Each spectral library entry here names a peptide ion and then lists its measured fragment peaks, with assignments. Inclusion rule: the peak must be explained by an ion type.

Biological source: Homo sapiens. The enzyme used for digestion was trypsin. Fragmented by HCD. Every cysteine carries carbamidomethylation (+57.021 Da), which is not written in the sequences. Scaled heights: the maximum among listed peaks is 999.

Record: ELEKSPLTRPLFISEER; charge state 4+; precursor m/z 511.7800
<peaks>
- 772.923:79 [y13^2]
- 729.406:111 [y12^2]
- 706.394:122 [b12^2]
- 697.394:401 [b12-H2O^2]
- 680.883:78 [y11^2]
- 666.345:63 [b6-H2O]
- 633.314:134 [y5]
- 632.868:81 [b11^2]
- 624.347:407 [y10^2]
- 623.861:367 [b11-H2O^2]
- 569.293:171 [b5-H2O]
- 520.236:999 [y4]
- 518.796:34 [b9-H2O^2]
- 433.204:132 [y3]
- 304.161:271 [y2]
- 260.621:35 [y4^2]
- 215.140:59 [a2]
- 211.145:33 [int(PL)]
- 175.119:96 [y1]
- 120.081:283 [F immonium]
</peaks>
Assignment confidence: 90%

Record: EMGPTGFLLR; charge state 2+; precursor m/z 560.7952
<peaks>
- 860.500:659 [y8]
- 842.489:56 [y8-H2O]
- 803.479:230 [y7]
- 706.426:493 [y6]
- 688.415:71 [y6-H2O]
- 605.378:999 [y5]
- 555.224:47 [b6-H2O]
- 548.356:323 [y4]
- 498.203:70 [b5-H2O]
- 402.242:61 [y7^2]
- 401.288:343 [y3]
- 344.711:71 [y6-H2O^2]
- 318.182:48 [int(GFL)]
- 288.203:229 [y2]
- 271.177:53 [y2-NH3]
- 261.091:32 [b2]
- 256.130:101 [int(GPT)]
- 243.080:201 [b2-H2O]
- 238.119:150 [int(GPT-H2O)]
- 233.096:230 [a2]
- 199.108:69 [int(PT)]
- 181.098:53 [int(PT-H2O)]
- 175.119:296 [y1]
- 171.113:98 [int(PT-CO)]
- 155.082:91 [int(GP)]
- 127.087:111 [int(GP-CO)]
- 120.081:47 [F immonium]
</peaks>
Assignment confidence: 99%